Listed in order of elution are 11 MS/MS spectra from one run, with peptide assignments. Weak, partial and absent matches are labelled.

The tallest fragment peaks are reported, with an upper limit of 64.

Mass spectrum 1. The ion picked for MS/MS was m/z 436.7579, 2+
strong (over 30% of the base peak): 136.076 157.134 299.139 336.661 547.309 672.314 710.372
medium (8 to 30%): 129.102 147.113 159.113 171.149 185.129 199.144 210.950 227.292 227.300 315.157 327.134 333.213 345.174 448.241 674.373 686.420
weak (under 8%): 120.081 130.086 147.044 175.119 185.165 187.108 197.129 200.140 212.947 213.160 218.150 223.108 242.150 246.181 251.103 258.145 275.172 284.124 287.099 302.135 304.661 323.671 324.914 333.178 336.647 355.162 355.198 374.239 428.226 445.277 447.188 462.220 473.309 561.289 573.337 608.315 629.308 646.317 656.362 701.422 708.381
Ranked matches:
- VVIVEDAK: 0.90
Monoisotopic mass: 871.5015 Da
Protein match: Unconventional myosin-Ic (MYO1C, O00159)
Protein's organism: Homo sapiens
Neutral mass: 871.501 Da
Peak labels:
147.113  y1
218.150  y2
333.178  y3
462.220  y4
561.289  y5
674.373  y6
199.144  b2
129.102  y1-H2O
130.086  y1-NH3
200.140  y2-H2O
656.362  y6-H2O
171.149  a2

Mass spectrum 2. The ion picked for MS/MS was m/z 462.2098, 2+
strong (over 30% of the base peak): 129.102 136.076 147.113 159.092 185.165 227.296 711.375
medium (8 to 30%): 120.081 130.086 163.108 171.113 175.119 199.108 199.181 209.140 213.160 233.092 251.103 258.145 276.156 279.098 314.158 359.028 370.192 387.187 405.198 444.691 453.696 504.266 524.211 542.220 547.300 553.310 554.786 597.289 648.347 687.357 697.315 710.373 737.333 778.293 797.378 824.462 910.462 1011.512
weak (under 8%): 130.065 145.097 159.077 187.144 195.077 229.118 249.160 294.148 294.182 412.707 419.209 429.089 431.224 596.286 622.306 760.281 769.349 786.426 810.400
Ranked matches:
- WDNHSHK: 0.60
- none of these: 0.40
Neutral mass: 922.405 Da
Peak labels:
147.113  y1
622.306  y5
737.333  y6
129.102  y1-H2O
130.086  y1-NH3
760.281  b6-NH3
453.696  precursor-NH3^2
159.092  immonium W

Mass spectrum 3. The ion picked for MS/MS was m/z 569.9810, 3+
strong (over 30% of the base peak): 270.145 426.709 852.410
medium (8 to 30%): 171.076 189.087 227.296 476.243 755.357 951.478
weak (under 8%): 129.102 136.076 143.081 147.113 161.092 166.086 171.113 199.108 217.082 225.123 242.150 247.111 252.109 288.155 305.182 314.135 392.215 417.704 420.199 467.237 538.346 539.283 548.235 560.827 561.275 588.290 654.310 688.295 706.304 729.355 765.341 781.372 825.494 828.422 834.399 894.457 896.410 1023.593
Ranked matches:
- APHNPAPPTSTVIHIR: 0.85
- none of these: 0.15
Monoisotopic mass: 1706.9216 Da
Protein match: Interferon-induced transmembrane protein 3 (IFITM3, Q01628)
Protein's organism: Homo sapiens
Neutral mass: 1706.921 Da
Peak labels:
538.346  y4
825.494  y7
1023.593  y9
560.827  y10^2
420.199  b4
588.290  b6

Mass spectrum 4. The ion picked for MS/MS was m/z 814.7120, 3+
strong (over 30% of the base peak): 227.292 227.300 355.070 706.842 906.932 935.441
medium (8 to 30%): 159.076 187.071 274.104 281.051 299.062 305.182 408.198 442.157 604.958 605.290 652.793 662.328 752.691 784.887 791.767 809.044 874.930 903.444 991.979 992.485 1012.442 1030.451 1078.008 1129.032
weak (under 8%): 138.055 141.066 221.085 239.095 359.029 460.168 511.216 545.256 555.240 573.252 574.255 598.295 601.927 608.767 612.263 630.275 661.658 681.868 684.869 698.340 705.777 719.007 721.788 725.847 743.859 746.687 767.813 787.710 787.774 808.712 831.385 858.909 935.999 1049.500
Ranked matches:
- GETGDLGPM(ox)GVPGRDGVP(ox)GGP(ox)GETGK: 0.15
- GETGDLGP(ox)MGVPGRDGVP(ox)GGP(ox)GETGK: 0.05
- GETGDLGPM(ox)GVP(ox)GRDGVP(ox)GGPGETGK: 0.05
- GETGDLGPM(ox)GVP(ox)GRDGVPGGP(ox)GETGK: 0.05
- none of these: 0.70
The site of the modification is ambiguous.
Neutral mass: 2441.114 Da
Peak labels for the first candidate:
305.182  y3
831.385  y9
706.842  y15^2
784.887  y17^2
906.932  y19^2
935.441  y20^2
991.979  y21^2
1049.500  y22^2
1078.008  y23^2
719.007  y23^3
752.691  y24^3
187.071  b2
460.168  b5
573.252  b6
630.275  b7
1030.451  b11
874.930  y19-CH4SO^2
903.444  y20-CH4SO^2
442.157  b5-H2O
555.240  b6-H2O
612.263  b7-H2O
1012.442  b11-H2O
159.076  a2
545.256  a6
808.712  precursor-H2O^3
809.044  precursor-NH3^3
274.104  internal TGD
992.485  y21^2 13C

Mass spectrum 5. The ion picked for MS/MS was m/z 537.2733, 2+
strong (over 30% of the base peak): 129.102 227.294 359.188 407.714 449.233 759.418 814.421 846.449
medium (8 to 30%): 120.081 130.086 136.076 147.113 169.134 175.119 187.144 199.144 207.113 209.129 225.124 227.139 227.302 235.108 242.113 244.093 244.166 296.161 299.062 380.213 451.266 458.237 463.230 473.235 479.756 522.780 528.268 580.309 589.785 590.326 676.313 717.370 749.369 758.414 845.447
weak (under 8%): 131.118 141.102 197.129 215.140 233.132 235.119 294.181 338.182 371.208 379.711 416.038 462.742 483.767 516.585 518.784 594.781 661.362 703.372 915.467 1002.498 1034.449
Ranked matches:
- ASTPHELYR: 0.99
Monoisotopic mass: 1072.5302 Da
Protein match: Collagen alpha-2(VI) chain (COL6A2, P12110)
Protein's organism: Homo sapiens
Neutral mass: 1072.532 Da
Peak labels:
175.119  y1
338.182  y2
451.266  y3
580.309  y4
717.370  y5
359.188  y5^2
814.421  y6
407.714  y6^2
915.467  y7
458.237  y7^2
1002.498  y8
449.233  y7-H2O^2
242.113  b3-H2O
528.268  precursor-H2O^2
136.076  immonium Y

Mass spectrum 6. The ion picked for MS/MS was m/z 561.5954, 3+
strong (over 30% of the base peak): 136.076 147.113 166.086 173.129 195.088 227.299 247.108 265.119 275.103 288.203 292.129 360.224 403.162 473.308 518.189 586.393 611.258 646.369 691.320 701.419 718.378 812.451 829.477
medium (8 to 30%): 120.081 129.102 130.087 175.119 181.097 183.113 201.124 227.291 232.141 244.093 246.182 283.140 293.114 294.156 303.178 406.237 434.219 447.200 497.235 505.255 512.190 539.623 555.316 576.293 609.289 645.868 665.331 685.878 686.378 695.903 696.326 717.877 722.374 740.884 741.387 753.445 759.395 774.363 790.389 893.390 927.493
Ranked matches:
- DW(ox)HGVPGQVDAAMAGR: 0.65
- DWH(ox)GVPGQVDAAMAGR: 0.05
- none of these: 0.30
The site of the modification is ambiguous.
Neutral mass: 1681.764 Da
Peak labels for the first candidate:
175.119  y1
232.141  y2
303.178  y3
434.219  y4
505.255  y5
576.293  y6
691.320  y7
790.389  y8
512.190  b4
611.258  b5
893.390  b8
447.200  b8^2

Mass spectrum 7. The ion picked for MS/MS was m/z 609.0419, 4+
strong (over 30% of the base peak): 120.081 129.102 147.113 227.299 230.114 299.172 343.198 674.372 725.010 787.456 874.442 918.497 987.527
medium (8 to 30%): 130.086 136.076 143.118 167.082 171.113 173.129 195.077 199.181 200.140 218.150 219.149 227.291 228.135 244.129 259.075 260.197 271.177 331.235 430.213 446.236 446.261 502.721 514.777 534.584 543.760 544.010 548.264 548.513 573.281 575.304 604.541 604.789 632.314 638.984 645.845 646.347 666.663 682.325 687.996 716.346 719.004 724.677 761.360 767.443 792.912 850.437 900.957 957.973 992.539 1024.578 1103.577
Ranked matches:
- SGVQM(ox)NTN(deam)FFHESGLEAHVALK: 0.90
- SGVQM(ox)N(deam)TNFFHESGLEAHVALK: 0.05
The site of the modification is ambiguous.
Monoisotopic mass: 2432.1431 Da
Protein match: Apolipoprotein B-100 (APOB, P04114)
Protein's organism: Homo sapiens
Neutral mass: 2432.138 Da
Peak labels for the first candidate:
147.113  y1
260.197  y2
331.235  y3
767.443  y7
1024.578  y10
645.845  y12^2
792.912  y14^2
900.957  y16^2
957.973  y17^2
638.984  y17^3
687.996  y18^3
548.264  y19^4
244.129  b3
129.102  y1-H2O
130.086  y1-NH3
604.541  precursor-H2O^4
604.789  precursor-NH3^4
120.081  immonium F
548.513  y19^4 13C
646.347  y12^2 13C

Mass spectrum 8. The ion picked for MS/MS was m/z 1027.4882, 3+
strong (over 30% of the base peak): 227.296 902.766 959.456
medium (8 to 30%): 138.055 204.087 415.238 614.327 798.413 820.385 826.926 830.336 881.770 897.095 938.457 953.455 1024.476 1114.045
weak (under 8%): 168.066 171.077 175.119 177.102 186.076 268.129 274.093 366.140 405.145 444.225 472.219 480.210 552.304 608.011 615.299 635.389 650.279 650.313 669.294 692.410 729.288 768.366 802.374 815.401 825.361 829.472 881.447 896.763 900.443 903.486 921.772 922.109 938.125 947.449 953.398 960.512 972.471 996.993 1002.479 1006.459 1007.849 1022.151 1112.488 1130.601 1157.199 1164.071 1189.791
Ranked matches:
- GFP(ox)GPP(ox)GPDGLP(ox)GSM(ox)GPP(ox)GTPSVDHGFLVTR: 0.35
- none of these: 0.65
Neutral mass: 3079.443 Da
Peak labels:
175.119  y1
635.389  y5
692.410  y6
829.472  y7
415.238  y7^2
1130.601  y10
614.327  y11^2
798.413  y15^2
826.926  y16^2
900.443  y17^2
972.471  y19^2
1114.045  y22^2
921.772  y28^3
959.456  y29^3
472.219  b5
1024.476  b11
1006.459  b11-H2O
177.102  a2
444.225  a5
922.109  y28^3 13C

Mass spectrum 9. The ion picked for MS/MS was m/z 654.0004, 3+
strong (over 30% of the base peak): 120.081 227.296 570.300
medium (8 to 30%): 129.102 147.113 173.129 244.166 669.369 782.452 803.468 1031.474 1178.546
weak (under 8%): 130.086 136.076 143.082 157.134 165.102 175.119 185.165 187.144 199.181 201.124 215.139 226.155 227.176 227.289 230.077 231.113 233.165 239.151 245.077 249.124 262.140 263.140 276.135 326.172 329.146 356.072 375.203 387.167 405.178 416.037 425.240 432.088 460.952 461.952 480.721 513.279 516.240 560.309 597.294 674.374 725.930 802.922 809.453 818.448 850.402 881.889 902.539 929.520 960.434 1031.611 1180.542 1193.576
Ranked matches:
- LLEM(ox)EEQAAFLVGSAT(-h2o)PR: 0.20
- LLEM(ox)EEQAAFLVGS(-h2o)ATPR: 0.20
- none of these: 0.60
The site of the modification is ambiguous.
Neutral mass: 1958.979 Da
Peak labels for the first candidate:
175.119  y1
513.279  y5
570.300  y6
669.369  y7
782.452  y8
929.520  y9
227.176  b2
960.434  b8
1031.474  b9
1178.546  b10
199.181  a2
329.146  internal EQA
120.081  immonium F

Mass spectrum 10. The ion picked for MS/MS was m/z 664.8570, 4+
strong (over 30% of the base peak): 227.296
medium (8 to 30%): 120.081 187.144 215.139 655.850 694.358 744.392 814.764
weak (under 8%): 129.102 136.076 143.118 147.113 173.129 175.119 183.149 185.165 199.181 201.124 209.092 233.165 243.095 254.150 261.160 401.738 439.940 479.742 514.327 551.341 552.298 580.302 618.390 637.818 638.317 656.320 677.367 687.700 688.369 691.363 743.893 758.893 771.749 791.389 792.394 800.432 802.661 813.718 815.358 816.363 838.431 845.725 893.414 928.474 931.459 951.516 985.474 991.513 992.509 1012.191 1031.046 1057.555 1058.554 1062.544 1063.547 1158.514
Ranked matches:
- TLEGPVPLEVIVIDQNDNRPIFR + a sodium ion in place of a proton (+21.982 Da) (site open): 0.40
- none of these: 0.60
Neutral mass: 2655.399 Da
Peak labels:
175.119  y1
401.738  y6^2
580.302  y9^2
637.818  y10^2
694.358  y11^2
743.893  y12^2
800.432  y13^2
771.749  y20^3
814.764  y21^3
215.139  b2
1057.555  b10
187.144  a2
254.150  internal GPV
120.081  immonium F
638.317  y10^2 13C
744.392  y12^2 13C
1058.554  b10 13C

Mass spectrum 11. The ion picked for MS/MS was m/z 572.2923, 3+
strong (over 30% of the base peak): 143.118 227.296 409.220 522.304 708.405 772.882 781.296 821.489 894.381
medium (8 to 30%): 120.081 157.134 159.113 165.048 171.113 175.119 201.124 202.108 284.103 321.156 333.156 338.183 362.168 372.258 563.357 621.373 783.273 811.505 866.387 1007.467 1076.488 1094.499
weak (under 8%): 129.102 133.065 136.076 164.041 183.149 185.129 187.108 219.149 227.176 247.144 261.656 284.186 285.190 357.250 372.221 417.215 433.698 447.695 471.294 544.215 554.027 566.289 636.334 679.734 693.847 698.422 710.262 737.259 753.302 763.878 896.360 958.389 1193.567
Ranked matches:
- GLGTDEDAIISVLAYR and a sodium ion in place of a proton (+21.982 Da), position not fixed by the fragments: 0.90
Protein match: Annexin A4 (ANXA4, P09525)
Protein's organism: Homo sapiens
Neutral mass: 1713.855 Da
Peak labels:
175.119  y1
338.183  y2
409.220  y3
522.304  y4
261.656  y4^2
621.373  y5
708.405  y6
821.489  y7
636.334  y11^2
693.847  y12^2
772.882  y14^2
171.113  b2
710.262  b7
781.296  b8
894.381  b9
1007.467  b10
1094.499  b11
1193.567  b12
321.156  y2-NH3
763.878  y14-H2O^2
1076.488  b11-H2O
143.118  a2
753.302  a8
866.387  a9
566.289  precursor-H2O^3
157.134  internal AI-CO
159.113  internal SV-CO
185.129  internal AI
187.108  internal SV
201.124  internal IS
227.176  internal II
136.076  immonium Y

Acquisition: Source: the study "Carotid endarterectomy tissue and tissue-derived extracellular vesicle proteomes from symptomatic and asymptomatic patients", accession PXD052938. Species sampled: Homo sapiens. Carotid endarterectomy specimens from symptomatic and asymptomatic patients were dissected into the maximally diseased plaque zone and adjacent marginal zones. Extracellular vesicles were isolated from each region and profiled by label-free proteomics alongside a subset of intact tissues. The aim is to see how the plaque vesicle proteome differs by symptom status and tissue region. Proteolysis was carried out with trypsin. For these measurements the instrument was Orbitrap Exploris 480 and fragmentation was done by HCD.